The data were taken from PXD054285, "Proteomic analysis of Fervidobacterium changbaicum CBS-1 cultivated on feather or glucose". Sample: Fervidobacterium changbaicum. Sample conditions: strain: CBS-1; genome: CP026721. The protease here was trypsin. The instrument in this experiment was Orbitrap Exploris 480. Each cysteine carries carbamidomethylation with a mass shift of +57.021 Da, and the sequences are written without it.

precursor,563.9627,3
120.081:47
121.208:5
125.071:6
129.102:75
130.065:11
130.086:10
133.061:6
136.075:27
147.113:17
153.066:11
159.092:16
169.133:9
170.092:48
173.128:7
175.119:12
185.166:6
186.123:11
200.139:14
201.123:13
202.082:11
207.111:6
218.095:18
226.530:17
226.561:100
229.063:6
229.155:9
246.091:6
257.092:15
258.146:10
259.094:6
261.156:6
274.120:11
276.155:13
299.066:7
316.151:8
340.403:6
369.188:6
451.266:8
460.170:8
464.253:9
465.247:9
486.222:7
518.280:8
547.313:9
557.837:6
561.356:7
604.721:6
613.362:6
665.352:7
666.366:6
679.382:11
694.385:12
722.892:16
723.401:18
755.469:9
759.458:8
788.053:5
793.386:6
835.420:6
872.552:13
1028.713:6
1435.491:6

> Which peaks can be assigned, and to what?
y1 147.113
y2 276.155
y4 518.280
y6 759.458
y7 872.552
y9^2 557.837
y11^2 679.382
y12^2 722.892
b2 246.091
y1-H2O 129.102
y1-NH3 130.086
y2-H2O 258.146
y5-H2O 613.362
b2-NH3 229.063
a2 218.095
y12^2 isotope 723.401

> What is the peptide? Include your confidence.
NMSNEELLKLLEEK, 0.99

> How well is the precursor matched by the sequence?
With a calculated m/z of 563.9624, the error comes to +0.5 ppm.

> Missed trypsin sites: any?
Missed after K9; count 1.

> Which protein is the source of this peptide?
Large ribosomal subunit protein uL29 (rpmC, A0ABX5QSJ6), residues 8 to 21.